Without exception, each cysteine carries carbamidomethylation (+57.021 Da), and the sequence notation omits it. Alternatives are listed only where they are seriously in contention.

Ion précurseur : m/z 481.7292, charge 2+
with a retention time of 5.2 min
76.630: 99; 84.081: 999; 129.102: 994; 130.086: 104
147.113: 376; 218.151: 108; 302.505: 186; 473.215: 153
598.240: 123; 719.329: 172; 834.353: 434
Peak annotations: 147.11 = y1 | 218.15 = y2 | 719.33 = y6 | 834.35 = y7 | 598.24 = b5 | 129.10 = y1-H2O | 130.09 = y1-NH3 | 473.22 = parent-NH3^2 | 84.08 = imm(K-NH3)
Possible sequences:
1. KDGCHFAK (very strong)
Modifications: only the fixed ones | Elemental formula: C41H63N13O12S | Intensity explained: 92% | Backbone bonds with an ion: 5 of 7 | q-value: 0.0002 | From protein: Fructose-bisphosphate aldolase (100118253, A0A7M7Q3V4) | Order not shown by the fragments: G3-H5

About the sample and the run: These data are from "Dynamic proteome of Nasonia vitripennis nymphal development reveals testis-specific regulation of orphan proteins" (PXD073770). This sample is of Nasonia vitripennis origin. The protein sample was treated with trypsin for digestion. Spectra from Q Exactive HF.